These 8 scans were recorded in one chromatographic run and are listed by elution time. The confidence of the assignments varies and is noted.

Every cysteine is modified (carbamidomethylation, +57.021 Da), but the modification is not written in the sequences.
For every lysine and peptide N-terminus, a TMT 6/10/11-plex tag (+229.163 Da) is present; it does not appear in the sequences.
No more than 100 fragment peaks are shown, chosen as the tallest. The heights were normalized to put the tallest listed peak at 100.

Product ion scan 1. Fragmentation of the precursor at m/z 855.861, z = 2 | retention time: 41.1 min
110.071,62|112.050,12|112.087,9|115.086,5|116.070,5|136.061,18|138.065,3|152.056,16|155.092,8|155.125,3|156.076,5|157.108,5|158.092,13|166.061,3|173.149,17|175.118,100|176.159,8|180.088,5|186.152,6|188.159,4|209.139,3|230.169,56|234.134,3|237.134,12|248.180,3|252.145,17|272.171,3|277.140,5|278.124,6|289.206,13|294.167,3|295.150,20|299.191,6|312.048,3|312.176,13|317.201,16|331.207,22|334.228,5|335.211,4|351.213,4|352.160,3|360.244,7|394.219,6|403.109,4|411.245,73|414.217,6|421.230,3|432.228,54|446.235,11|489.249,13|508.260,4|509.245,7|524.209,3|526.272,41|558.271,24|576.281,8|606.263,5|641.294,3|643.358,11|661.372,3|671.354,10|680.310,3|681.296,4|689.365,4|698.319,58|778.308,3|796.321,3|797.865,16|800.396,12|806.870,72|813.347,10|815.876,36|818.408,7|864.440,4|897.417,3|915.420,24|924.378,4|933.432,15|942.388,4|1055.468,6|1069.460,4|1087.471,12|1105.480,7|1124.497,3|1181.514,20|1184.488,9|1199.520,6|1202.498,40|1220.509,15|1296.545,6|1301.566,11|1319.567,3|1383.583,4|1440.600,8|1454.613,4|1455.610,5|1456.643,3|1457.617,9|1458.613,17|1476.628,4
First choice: SDGS[Phospho]LEDGDDVHR (0.99)
Fragment matches: 110.071 -> imm(H); 112.087 -> imm(R-17); 157.108 -> y1-18; 158.092 -> y1-17; 175.118 -> y1; 209.139 -> int(VH-28); 230.169 -> intact tag; 237.134 -> int(VH); 289.206 -> a1; 294.167 -> y2-18; 295.150 -> y2-17; 312.176 -> y2; 317.201 -> b1; 352.160 -> int(DVH); 394.219 -> y3-17; 403.109 -> int(DGDD); 411.245 -> y3; 414.217 -> b2-18; 432.228 -> b2; 489.249 -> b3; 508.260 -> y4-18; 509.245 -> y4-17; 526.272 -> y4; 558.271 -> b4-98; 641.294 -> y5; 671.354 -> b5-98; 680.310 -> y6-18; 681.296 -> y6-17; 698.319 -> y6; 796.321 -> y7-17; 800.396 -> b6-98; 806.870 -> prec-98^2+; 813.347 -> y7; 915.420 -> b7-98; 924.378 -> y8-18; 942.388 -> y8; 1055.468 -> y9; 1087.471 -> b9-98; 1124.497 -> y10-98; 1181.514 -> y11-98; 1202.498 -> b10-98; 1296.545 -> y12-98; 1301.566 -> b11-98

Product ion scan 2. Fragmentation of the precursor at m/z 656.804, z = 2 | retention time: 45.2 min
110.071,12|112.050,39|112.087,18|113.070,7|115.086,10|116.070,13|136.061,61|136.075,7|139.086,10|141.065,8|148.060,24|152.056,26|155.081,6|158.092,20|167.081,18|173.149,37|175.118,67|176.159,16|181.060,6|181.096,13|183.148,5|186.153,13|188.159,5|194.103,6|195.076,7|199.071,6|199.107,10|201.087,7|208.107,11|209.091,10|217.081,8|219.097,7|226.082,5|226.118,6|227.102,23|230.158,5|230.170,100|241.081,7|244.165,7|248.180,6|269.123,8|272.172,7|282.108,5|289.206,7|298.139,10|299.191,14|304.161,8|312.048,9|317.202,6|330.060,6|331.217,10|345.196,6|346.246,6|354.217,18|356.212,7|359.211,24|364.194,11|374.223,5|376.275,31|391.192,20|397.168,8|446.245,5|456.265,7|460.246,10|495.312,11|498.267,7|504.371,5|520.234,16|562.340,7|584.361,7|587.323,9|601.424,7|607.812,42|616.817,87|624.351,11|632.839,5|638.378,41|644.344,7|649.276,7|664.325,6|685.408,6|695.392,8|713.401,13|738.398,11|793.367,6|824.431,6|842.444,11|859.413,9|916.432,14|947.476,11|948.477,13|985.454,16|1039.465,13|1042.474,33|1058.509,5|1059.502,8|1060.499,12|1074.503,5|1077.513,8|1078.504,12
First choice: S[Phospho]GPLEESER (0.99)
Fragment matches: 112.087 -> imm(R-17); 158.092 -> y1-17; 175.118 -> y1; 230.170 -> intact tag; 304.161 -> y2; 356.212 -> b2-98; 391.192 -> y3; 397.168 -> b1; 520.234 -> y4; 607.812 -> prec-98^2+; 649.276 -> y5; 664.325 -> b4; 695.392 -> b5-98; 793.367 -> b5; 824.431 -> b6-98; 859.413 -> y7; 916.432 -> y8

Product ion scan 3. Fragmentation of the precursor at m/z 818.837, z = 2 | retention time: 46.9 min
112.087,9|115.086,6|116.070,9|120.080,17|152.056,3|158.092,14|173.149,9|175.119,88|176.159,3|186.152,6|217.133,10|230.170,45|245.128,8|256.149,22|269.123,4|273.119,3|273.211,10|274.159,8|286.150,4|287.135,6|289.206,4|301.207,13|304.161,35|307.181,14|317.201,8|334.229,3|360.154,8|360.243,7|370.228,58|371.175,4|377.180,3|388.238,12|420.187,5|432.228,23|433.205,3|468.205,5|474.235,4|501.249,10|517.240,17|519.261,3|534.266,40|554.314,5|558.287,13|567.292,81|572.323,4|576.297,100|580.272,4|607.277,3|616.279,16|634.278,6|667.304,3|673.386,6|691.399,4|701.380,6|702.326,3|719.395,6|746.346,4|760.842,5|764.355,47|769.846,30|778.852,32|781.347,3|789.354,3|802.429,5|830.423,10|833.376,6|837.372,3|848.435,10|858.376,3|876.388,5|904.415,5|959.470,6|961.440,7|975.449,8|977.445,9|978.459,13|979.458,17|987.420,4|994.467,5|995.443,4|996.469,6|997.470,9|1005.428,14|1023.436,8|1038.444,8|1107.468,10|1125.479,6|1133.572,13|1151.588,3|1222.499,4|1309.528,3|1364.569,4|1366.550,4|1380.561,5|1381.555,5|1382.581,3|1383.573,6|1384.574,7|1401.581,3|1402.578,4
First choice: SDS[Phospho]GGSSSEPFDR (0.85) / SDSGGS[Phospho]SSEPFDR (0.15)
The doubt is over which residue is modified.
Fragment matches (top candidate): 112.087 -> imm(R-17); 120.080 -> imm(F); 158.092 -> y1-17; 175.119 -> y1; 230.170 -> intact tag; 273.119 -> y2-17; 289.206 -> a1; 317.201 -> b1; 360.154 -> int(PFD); 420.187 -> y3-17; 432.228 -> b2; 501.249 -> b3-98; 517.240 -> y4-17; 534.266 -> y4; 702.326 -> b6-98; 769.846 -> prec-98^2+; 789.354 -> b7-98; 837.372 -> y7; 876.388 -> b8-98; 1005.428 -> b9-98; 1038.444 -> y10; 1107.468 -> y11-98; 1222.499 -> y12-98; 1364.569 -> b12-98

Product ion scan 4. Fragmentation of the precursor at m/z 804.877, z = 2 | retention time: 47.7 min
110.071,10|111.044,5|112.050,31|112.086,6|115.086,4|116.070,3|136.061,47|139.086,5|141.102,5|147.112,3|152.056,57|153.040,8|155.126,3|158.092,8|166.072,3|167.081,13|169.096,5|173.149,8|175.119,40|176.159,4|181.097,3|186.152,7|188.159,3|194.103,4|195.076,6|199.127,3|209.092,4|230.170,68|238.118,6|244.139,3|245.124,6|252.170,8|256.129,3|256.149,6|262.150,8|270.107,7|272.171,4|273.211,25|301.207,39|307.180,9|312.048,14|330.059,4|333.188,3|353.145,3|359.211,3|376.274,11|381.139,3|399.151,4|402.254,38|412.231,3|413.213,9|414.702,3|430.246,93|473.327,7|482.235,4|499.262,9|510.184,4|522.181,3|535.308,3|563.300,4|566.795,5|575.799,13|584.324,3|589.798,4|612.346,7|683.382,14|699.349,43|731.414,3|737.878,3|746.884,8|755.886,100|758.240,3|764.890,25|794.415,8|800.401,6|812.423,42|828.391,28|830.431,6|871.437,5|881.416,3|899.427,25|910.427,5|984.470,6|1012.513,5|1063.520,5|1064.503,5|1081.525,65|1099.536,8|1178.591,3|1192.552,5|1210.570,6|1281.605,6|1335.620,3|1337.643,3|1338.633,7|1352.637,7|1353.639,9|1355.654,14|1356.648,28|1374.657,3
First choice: AEPGDEALS[Phospho]PASR (0.99)
Fragment matches: 112.086 -> imm(R-17); 141.102 -> int(PA-28); 158.092 -> y1-17; 169.096 -> int(PA); 175.119 -> y1; 230.170 -> intact tag; 238.118 -> int(PAS-18); 244.139 -> y2-18; 245.124 -> y2-17; 256.129 -> int(PAS); 262.150 -> y2; 270.107 -> int(PGD); 273.211 -> a1; 301.207 -> b1; 333.188 -> y3; 399.151 -> int(EPGD); 402.254 -> a2; 412.231 -> y4-18; 413.213 -> y4-17; 430.246 -> b2; 499.262 -> y5-98; 584.324 -> b4; 612.346 -> y6-98; 683.382 -> y7-98; 699.349 -> b5; 755.886 -> prec-98^2+; 800.401 -> a6; 812.423 -> y8-98; 828.391 -> b6; 871.437 -> a7; 881.416 -> b7-18; 899.427 -> b7; 984.470 -> y10-98; 1012.513 -> b8; 1081.525 -> b9-98; 1178.591 -> b10-98; 1210.570 -> y12-98

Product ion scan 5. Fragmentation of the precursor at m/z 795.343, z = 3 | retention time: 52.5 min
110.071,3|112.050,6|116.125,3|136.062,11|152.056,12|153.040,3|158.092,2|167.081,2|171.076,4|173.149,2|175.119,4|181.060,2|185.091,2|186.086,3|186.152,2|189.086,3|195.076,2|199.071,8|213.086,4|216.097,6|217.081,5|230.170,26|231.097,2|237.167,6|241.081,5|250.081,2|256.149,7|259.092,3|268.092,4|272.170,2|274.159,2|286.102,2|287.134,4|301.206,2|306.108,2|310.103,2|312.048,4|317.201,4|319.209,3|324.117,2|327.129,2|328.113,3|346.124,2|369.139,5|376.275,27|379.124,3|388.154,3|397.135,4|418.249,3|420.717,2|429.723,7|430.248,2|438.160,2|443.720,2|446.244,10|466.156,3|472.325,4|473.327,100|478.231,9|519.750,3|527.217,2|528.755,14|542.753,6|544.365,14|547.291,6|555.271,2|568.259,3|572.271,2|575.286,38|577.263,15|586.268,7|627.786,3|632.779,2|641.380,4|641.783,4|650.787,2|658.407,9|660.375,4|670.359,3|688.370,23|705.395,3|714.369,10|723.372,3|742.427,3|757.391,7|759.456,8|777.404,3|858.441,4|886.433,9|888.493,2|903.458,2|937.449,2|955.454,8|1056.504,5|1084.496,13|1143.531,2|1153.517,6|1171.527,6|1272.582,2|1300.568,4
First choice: SEEIS[Phospho]ES[Phospho]ESEETNAPK (0.75) / SEEIS[Phospho]ESES[Phospho]EETNAPK (0.20)
The doubt is over which residue is modified.
Fragment matches (top candidate): 158.092 -> int(NA-28); 186.086 -> int(NA); 189.086 -> int(ES-28); 199.071 -> int(ES-18); 213.086 -> int(ET-18); 216.097 -> int(TN); 217.081 -> int(ES); 230.170 -> intact tag; 231.097 -> int(ET); 237.167 -> y2^2+; 241.081 -> int(EE-18); 259.092 -> int(EE); 287.134 -> int(TNA); 317.201 -> b1; 328.113 -> int(ESE-18); 346.124 -> int(ESE); 376.275 -> y1; 418.249 -> a2; 446.244 -> b2; 473.327 -> y2; 544.365 -> y3; 547.291 -> a3; 575.286 -> b3; 641.380 -> y4-17; 658.407 -> y4; 660.375 -> a4; 670.359 -> b4-18; 688.370 -> b4; 742.427 -> y5-17; 757.391 -> b5-98; 759.456 -> y5; 886.433 -> b6-98; 888.493 -> y6

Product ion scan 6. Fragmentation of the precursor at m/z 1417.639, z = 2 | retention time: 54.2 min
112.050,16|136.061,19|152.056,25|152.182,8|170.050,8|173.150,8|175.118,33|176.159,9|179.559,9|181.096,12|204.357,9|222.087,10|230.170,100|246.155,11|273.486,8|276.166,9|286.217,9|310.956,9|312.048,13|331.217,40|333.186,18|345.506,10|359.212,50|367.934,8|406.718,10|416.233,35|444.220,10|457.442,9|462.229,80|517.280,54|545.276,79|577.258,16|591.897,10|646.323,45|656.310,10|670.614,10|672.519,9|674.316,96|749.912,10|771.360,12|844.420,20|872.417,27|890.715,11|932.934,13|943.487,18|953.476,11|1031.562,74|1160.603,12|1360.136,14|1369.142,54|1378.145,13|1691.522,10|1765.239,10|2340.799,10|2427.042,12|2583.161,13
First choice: EGEEPTVYS[Phospho]DEEEPKDESAR (0.95)
Fragment matches: 175.118 -> y1; 230.170 -> intact tag; 246.155 -> y2; 331.217 -> a1; 333.186 -> y3; 359.212 -> b1; 416.233 -> b2; 444.220 -> y4-18; 462.229 -> y4; 517.280 -> a3; 545.276 -> b3; 577.258 -> y5; 646.323 -> a4; 656.310 -> b4-18; 674.316 -> b4; 771.360 -> b5; 844.420 -> a6; 872.417 -> b6; 932.934 -> y14-98^2+; 953.476 -> b7-18; 1031.562 -> y7; 1160.603 -> y8

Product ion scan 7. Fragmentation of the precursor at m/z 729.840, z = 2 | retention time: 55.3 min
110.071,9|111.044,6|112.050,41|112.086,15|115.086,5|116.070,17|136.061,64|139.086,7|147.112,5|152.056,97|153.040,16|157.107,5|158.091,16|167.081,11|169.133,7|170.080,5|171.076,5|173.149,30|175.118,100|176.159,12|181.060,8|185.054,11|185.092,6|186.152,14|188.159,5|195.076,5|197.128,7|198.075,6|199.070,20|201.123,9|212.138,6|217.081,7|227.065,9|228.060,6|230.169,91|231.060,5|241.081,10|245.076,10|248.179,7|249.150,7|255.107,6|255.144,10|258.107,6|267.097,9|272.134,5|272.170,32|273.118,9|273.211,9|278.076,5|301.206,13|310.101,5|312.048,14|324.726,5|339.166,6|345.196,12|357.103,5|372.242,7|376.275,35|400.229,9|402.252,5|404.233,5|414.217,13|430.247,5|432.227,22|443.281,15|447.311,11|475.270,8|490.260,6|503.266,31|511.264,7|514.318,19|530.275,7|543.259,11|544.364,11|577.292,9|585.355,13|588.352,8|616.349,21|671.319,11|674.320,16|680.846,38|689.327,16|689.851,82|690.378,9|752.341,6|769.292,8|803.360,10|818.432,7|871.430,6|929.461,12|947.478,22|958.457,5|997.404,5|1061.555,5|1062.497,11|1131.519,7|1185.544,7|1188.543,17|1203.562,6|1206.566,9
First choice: S[Phospho]DEQLSSLDR (0.99)
Fragment matches: 112.086 -> imm(R-17); 157.107 -> y1-18; 158.091 -> y1-17; 175.118 -> y1; 230.169 -> intact tag; 272.134 -> y2-18; 273.118 -> y2-17; 414.217 -> b2-98; 490.260 -> y4; 543.259 -> b3-98; 577.292 -> y5; 671.319 -> b4-98; 680.846 -> prec-98^2+; 690.378 -> y6; 769.292 -> b4; 818.432 -> y7; 871.430 -> b6-98; 929.461 -> y8-18; 947.478 -> y8; 958.457 -> b7-98; 1062.497 -> y9

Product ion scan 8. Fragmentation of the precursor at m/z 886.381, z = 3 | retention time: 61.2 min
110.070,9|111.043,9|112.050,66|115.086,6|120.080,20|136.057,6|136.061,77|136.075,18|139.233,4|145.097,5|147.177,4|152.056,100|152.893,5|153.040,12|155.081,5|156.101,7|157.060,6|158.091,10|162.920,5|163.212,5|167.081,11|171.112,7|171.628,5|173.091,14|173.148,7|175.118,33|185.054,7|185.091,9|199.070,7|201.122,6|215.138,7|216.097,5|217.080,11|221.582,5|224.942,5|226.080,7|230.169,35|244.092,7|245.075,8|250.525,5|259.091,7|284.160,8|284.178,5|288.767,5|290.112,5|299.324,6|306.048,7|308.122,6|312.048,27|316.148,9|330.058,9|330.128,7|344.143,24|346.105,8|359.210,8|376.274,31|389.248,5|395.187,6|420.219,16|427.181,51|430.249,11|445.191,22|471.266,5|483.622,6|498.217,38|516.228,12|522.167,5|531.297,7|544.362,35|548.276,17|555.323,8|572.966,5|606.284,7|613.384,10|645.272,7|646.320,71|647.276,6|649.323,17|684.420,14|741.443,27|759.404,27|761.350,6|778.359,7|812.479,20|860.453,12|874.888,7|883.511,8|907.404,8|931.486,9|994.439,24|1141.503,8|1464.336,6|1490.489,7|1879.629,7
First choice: EATDITADS[Phospho]SSEFSEETGASGTR (0.50) / EATDITADSS[Phospho]SEFSEETGASGTR (0.25) / EATDITADSSS[Phospho]EFSEETGASGTR (0.20)
The doubt is over which residue is modified.
Fragment matches (top candidate): 120.080 -> imm(F); 158.091 -> y1-17; 175.118 -> y1; 216.097 -> int(GAS); 230.169 -> intact tag; 359.210 -> b1; 420.219 -> y4; 430.249 -> b2; 531.297 -> b3; 548.276 -> y6; 646.320 -> b4; 649.323 -> y7; 759.404 -> b5; 778.359 -> y8; 860.453 -> b6; 907.404 -> y9; 931.486 -> b7; 994.439 -> y10; 1141.503 -> y11

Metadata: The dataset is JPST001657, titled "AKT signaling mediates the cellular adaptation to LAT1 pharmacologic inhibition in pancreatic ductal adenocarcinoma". The sample was taken from Homo sapiens. enzyme=trypsin. Data acquired on Q Exactive.